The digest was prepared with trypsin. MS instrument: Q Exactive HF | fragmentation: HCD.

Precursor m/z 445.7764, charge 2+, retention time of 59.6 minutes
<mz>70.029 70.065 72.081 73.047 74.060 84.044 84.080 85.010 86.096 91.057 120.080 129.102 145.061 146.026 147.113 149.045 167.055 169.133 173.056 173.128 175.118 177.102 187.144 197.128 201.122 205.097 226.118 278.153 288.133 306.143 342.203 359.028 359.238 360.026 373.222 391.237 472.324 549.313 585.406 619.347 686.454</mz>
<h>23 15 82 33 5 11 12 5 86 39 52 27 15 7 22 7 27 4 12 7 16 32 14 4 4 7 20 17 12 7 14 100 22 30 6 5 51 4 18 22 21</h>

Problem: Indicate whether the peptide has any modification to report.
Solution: Negative.

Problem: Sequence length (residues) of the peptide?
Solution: Its length is 8 residues.

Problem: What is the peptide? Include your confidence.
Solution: GFTLIALR (confidence 99%)

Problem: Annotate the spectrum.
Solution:
- immonium T, 74.06
- immonium L/I, 86.10
- immonium F, 120.08
- y1, 175.12
- a2, 177.10
- b2, 205.10
- b3-H2O, 288.13
- b3, 306.14
- y3, 359.24
- y4, 472.32
- y5, 585.41
- y6, 686.45

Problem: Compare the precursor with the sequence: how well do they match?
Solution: Since the calculated m/z is 445.7765, the error works out to -0.3 ppm.

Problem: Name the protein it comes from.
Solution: Spondin-1 (SPON1, Q9HCB6), residues 92 to 99.

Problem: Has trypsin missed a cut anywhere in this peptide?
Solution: Zero.